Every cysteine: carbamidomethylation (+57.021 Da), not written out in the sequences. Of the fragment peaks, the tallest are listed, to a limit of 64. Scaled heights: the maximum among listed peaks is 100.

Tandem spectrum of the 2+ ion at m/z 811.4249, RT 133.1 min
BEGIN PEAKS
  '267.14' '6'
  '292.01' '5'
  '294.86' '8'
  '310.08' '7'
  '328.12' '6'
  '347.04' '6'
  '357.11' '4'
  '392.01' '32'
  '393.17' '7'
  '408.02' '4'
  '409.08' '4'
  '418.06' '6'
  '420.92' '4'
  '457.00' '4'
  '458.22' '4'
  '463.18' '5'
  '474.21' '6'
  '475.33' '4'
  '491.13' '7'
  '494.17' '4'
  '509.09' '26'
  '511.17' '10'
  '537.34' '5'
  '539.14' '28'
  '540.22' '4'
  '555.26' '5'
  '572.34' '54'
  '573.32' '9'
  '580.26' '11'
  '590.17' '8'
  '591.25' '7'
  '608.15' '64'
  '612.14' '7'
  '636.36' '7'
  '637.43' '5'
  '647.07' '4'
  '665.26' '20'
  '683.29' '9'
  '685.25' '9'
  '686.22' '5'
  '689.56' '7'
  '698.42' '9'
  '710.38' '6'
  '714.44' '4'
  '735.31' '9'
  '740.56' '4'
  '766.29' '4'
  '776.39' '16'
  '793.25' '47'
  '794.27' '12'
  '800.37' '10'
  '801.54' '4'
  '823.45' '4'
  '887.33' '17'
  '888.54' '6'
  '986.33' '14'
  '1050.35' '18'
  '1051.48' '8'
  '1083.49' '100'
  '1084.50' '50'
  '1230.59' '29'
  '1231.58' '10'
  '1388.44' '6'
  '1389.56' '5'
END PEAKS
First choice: MLM(+15.99)FPVSDLPQLSK
ID confidence: leaning
Also possible: M(+15.99)LMFPVSDLPQLSK (doubtful)
Organism: Escherichia coli
Peak labels, taking the likeliest candidate:
BEGIN PEAKS
  '267.14' '6' (?)
  '292.01' '5' (?)
  '294.86' '8' (?)
  '310.08' '7' (?)
  '328.12' '6' (?)
  '347.04' '6' (y3)
  '357.11' '4' (?)
  '392.01' '32' (b3)
  '393.17' '7' (b3 13C)
  '408.02' '4' (?)
  '409.08' '4' (?)
  '418.06' '6' (?)
  '420.92' '4' (?)
  '457.00' '4' (?)
  '458.22' '4' (y4-NH3)
  '463.18' '5' (?)
  '474.21' '6' (?)
  '475.33' '4' (?)
  '491.13' '7' (?)
  '494.17' '4' (?)
  '509.09' '26' (?)
  '511.17' '10' (a4)
  '537.34' '5' (?)
  '539.14' '28' (b4)
  '540.22' '4' (b4 13C)
  '555.26' '5' (y5-NH3)
  '572.34' '54' (y5)
  '573.32' '9' (y5 13C)
  '580.26' '11' (?)
  '590.17' '8' (?)
  '591.25' '7' (?)
  '608.15' '64' (a5)
  '612.14' '7' (?)
  '636.36' '7' (?)
  '637.43' '5' (?)
  '647.07' '4' (?)
  '665.26' '20' (?)
  '683.29' '9' (?)
  '685.25' '9' (y6)
  '686.22' '5' (y6 13C)
  '689.56' '7' (?)
  '698.42' '9' (?)
  '710.38' '6' (?)
  '714.44' '4' (?)
  '735.31' '9' (b6)
  '740.56' '4' (?)
  '766.29' '4' (?)
  '776.39' '16' (?)
  '793.25' '47' (?)
  '794.27' '12' (?)
  '800.37' '10' (y7)
  '801.54' '4' (y7 13C)
  '823.45' '4' (?)
  '887.33' '17' (y8)
  '888.54' '6' (?)
  '986.33' '14' (y9)
  '1050.35' '18' (b9)
  '1051.48' '8' (b9 13C)
  '1083.49' '100' (y10)
  '1084.50' '50' (y10 13C)
  '1230.59' '29' (y11)
  '1231.58' '10' (y11 13C)
  '1388.44' '6' (b12)
  '1389.56' '5' (b12 13C)
END PEAKS

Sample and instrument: The analysed material came from Escherichia coli. The sample: material: cells. Protease for the digest: trypsin. The instrument in this experiment was LTQ Orbitrap Elite; ions were fragmented by CID. Fragment m/z values are accurate only to about 0.5.